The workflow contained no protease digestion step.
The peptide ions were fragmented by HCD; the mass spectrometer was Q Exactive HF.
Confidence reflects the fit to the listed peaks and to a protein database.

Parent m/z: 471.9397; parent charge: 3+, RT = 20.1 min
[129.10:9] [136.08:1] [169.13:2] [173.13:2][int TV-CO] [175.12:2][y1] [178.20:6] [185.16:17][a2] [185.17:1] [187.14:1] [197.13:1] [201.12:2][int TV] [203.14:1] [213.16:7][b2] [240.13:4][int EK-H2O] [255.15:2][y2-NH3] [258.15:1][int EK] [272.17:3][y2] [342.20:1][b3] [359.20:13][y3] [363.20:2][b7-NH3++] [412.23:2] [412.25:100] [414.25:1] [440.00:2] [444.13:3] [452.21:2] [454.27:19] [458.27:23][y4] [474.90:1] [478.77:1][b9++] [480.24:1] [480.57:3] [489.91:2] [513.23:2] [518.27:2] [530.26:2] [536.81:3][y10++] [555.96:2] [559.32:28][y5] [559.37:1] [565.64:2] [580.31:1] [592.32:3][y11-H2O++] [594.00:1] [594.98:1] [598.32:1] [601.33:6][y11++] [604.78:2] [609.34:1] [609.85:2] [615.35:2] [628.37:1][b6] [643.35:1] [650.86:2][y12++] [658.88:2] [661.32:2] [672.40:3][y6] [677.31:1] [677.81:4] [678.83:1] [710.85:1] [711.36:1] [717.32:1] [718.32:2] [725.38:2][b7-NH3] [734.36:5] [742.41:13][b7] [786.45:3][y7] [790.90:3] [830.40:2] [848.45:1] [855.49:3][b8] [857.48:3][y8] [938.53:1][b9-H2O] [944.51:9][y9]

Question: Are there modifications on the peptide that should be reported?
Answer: No modifications to list.

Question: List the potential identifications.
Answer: LVEKSANITVSPR
Confidence: firm

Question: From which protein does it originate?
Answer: Photosystem I reaction center subunit III (LOC112295343, A0A2K1J0L9), residues 234 to 246; number of other genes with the same peptide: 1.

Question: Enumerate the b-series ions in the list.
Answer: b2, b3, b6, b7, b8 and b9.